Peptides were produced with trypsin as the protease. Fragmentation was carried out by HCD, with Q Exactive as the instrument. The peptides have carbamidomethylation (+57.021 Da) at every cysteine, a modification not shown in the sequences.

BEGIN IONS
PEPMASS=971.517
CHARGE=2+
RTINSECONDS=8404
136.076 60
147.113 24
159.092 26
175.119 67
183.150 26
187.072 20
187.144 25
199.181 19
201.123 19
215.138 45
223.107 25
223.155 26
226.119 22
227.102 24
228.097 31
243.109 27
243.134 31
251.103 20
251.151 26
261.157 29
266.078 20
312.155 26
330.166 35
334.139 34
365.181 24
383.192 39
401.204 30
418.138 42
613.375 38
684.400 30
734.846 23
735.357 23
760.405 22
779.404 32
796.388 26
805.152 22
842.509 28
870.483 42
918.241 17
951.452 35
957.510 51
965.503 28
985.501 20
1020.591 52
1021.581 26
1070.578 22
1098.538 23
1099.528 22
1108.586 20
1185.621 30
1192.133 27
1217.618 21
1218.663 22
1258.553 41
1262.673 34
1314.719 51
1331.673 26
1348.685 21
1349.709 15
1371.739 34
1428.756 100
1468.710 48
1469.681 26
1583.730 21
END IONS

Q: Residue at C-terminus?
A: Arginine, written R.

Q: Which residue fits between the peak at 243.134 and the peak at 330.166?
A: Difference 87.032, in line with serine (S) (residue mass 87.032).

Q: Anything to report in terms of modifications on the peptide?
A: No.

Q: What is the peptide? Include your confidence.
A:
  EISAIGGPFLSWAPELVR (90%)

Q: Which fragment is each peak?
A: 159.09 is imm(W), 175.12 is y1, 215.14 is a2, 243.13 is b2, 312.16 is b3-H2O, 330.17 is b3, 383.19 is b4-H2O, 401.20 is b4, 613.38 is y5, 684.40 is y6, 870.48 is y7, 957.51 is y8, 1070.58 is y9, 1314.72 is y11, 1371.74 is y12, 1428.76 is y13

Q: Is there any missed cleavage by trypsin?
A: The peptide contains none.

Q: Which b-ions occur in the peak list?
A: b2, b3 and b4.

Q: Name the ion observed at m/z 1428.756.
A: The annotation at m/z 1428.756 is y13, which stands for the last 13 residues (GGPFLSWAPELVR), charge 1+.